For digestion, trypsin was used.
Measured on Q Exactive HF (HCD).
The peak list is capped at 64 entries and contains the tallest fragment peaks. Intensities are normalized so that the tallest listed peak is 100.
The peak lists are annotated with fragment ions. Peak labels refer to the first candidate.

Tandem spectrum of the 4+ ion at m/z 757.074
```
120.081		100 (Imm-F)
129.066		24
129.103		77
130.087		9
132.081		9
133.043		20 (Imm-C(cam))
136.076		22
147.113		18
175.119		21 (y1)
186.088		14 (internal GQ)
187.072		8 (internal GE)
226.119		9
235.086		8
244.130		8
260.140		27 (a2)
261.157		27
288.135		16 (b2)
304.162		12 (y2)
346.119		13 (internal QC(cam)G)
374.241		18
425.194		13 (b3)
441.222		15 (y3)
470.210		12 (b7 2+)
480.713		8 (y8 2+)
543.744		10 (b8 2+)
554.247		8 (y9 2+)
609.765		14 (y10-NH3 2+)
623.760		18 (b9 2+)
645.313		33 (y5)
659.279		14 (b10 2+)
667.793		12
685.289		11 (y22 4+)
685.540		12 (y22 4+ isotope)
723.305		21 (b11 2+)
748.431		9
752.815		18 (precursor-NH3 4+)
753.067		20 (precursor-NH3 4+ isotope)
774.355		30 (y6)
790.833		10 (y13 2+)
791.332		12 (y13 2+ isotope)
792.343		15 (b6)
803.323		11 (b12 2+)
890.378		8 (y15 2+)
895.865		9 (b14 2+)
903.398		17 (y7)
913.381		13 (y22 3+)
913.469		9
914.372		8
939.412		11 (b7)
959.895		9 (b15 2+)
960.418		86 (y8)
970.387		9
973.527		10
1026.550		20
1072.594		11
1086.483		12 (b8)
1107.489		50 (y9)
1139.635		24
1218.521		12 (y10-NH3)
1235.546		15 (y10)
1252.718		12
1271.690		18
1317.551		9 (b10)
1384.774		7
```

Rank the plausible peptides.
TWHTEHFFC(cam)AQC(cam)GQQFGEEGFHER
Match probability: 99%
Another precursor seems to contribute: KLAQVEEDLILNK/2 at m/z 756.94, with 147.113: y1; 261.157: y2; 374.241: y3; 913.469: b8; 973.527: y8; 1026.550: b9; 1072.594: y9; 1139.635: b10; 1252.718: b11; 1271.690: y11; 1384.774: y12